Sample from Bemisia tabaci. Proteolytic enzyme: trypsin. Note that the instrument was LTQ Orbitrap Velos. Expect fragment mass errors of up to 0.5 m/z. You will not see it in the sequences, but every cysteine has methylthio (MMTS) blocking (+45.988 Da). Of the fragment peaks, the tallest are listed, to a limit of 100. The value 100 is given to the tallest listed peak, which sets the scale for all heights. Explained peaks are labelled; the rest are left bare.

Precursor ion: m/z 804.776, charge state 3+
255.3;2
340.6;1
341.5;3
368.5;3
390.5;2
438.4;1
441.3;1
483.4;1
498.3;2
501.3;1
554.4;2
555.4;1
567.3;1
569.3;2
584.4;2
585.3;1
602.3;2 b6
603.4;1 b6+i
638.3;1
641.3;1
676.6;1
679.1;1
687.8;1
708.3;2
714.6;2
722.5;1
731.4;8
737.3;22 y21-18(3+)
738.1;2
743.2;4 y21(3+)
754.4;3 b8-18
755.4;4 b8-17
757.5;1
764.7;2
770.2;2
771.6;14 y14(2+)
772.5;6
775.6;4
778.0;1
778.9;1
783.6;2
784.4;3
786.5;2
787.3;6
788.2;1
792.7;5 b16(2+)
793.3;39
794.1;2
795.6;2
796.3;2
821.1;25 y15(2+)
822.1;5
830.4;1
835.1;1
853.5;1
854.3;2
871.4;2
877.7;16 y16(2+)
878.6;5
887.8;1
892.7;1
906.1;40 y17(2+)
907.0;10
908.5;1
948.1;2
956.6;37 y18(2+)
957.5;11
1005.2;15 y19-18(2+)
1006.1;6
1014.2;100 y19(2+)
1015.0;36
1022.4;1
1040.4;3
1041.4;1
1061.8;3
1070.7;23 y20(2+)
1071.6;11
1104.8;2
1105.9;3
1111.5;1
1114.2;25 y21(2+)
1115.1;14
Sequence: ANSIDTGLVNASIVVEFKPNVPK (prob. 0.99)
PTMs: none
Chemical formula: C108H178N28O34
Monoisotopic mass: 2411.3060 Da
Explained intensity: 58%
Backbone bonds with an ion: 9 of 22
Protein match: Nucleolin-like protein (BEMITA_LOCUS8247, A0A7S5LJW4)
Residues: 156-178
Taxon: Bemisia tabaci
Measured neutral mass: 2411.306 Da